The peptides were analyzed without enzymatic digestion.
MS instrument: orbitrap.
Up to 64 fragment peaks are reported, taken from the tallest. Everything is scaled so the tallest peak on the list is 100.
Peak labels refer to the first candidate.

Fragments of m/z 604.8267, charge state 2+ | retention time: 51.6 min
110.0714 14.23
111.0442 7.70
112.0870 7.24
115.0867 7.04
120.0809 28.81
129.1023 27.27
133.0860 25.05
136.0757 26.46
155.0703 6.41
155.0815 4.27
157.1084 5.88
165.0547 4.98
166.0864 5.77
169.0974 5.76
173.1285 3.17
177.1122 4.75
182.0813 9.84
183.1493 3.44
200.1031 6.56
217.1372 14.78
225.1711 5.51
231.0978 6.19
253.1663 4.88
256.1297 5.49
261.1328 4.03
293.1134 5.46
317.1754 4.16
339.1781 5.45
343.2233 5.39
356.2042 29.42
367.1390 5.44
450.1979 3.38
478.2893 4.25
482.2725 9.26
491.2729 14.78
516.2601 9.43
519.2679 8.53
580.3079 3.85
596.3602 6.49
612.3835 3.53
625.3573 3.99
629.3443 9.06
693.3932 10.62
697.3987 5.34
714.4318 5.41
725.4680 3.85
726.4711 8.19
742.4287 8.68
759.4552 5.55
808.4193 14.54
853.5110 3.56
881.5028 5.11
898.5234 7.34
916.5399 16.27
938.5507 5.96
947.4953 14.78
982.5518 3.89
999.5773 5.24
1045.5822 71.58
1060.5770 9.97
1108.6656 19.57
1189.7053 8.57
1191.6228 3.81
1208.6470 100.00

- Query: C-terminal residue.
  It is tyrosine (Y).

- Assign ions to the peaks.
  * 182.0813 = y(1) +Y
* 580.3079 = y(4) +IRE
* 693.3932 = y(5) +I
* 808.4193 = y(6) +D
* 516.2601 = b(4)
* 629.3443 = b(5) +I
* 742.4287 = b(6) +I
* 898.5234 = b(7) +R
* 293.1134 = y(2)-H2O
* 450.1979 = y(3)-NH3
* 947.4953 = y(7)-NH3
* 1060.5770 = y(8)-NH3
* 881.5028 = b(7)-NH3
* 217.1372 = a(2)
* 714.4318 = a(6)
* 1208.6470 = p
* 112.0870 = Imm-R-NH3
* 136.0757 = Imm-Y

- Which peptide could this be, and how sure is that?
  MLRDIIREY (0.99)

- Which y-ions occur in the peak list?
  y1, y4, y5 and y6.

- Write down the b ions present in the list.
  b4, b5, b6 and b7.

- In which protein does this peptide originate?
  Melanoma-associated antigen D1 (MAGED1, Q9Y5V3), residues 497 to 505.

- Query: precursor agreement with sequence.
  The m/z should be 604.8264 in theory, so the error is +0.4 ppm.